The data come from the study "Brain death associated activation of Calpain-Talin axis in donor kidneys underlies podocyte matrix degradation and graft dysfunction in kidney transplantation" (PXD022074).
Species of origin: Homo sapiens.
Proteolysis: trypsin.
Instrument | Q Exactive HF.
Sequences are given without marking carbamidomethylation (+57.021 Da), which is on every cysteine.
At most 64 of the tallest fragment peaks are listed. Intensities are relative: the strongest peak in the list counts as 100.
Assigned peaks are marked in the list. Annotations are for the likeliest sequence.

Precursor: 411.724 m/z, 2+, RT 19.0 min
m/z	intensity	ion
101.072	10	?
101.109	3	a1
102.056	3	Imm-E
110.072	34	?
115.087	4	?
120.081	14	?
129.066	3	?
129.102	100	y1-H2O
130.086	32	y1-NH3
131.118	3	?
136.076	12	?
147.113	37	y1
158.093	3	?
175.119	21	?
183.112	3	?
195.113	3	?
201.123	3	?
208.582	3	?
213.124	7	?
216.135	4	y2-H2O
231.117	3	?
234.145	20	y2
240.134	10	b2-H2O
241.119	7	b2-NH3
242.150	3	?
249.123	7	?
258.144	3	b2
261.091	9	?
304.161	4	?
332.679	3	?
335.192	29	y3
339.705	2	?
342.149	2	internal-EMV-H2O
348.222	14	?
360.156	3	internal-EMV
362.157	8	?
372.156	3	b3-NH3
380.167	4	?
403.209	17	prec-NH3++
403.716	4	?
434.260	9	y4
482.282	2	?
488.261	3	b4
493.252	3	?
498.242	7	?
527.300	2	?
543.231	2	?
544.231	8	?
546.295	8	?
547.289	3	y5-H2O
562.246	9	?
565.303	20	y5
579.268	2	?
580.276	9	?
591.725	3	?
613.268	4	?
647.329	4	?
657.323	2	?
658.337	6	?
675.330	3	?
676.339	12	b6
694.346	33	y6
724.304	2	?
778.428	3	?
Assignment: KEMVTSK
Chance of being right: 0.99
PTMs: none | Theoretical neutral mass: 821.4317 Da | Share of listed intensity explained: 57% | Backbone bonds with an ion: 6 of 6 | Species: Homo sapiens | Residues the ladder does not order: none